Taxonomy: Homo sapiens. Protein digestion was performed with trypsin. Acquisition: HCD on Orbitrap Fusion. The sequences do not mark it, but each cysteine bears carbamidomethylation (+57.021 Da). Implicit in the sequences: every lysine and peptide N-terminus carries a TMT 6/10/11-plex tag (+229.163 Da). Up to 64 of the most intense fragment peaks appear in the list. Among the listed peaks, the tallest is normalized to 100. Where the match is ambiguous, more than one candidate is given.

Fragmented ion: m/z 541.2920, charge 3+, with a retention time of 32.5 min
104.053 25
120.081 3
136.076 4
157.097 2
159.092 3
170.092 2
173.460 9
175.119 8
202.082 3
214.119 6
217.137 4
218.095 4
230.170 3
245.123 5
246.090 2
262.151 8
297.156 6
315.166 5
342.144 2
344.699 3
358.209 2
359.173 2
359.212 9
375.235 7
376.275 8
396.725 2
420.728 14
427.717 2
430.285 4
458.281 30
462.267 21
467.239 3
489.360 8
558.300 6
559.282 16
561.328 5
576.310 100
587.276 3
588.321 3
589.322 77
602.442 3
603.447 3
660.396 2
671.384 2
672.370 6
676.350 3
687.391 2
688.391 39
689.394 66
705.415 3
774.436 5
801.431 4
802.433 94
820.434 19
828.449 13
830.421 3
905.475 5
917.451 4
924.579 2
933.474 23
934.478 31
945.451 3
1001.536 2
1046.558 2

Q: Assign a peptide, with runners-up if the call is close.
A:
* EVMVNMLNSLSR [99%]

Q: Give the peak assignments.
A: 104.053 M immonium; 175.119 y1; 202.082 int. NS; 214.119 int. VN; 218.095 int. NM-CO; 230.170 tag ion; 245.123 y2-NH3; 246.090 int. NM; 262.151 y2; 297.156 int. LNS-H2O; 315.166 int. LNS; 358.209 y3-NH3; 359.173 int. NML; 359.212 b1; 375.235 y3; 430.285 a2; 458.281 b2; 462.267 y4; 558.300 y5-H2O; 559.282 y5-NH3; 561.328 a3; 576.310 y5; 589.322 b3; 660.396 a4; 671.384 y6-H2O; 672.370 y6-NH3; 688.391 b4; 689.394 y6; 774.436 a5; 802.433 b5; 820.434 y7; 905.475 a6; 917.451 y8-NH3; 933.474 b6; 934.478 y8; 1046.558 b7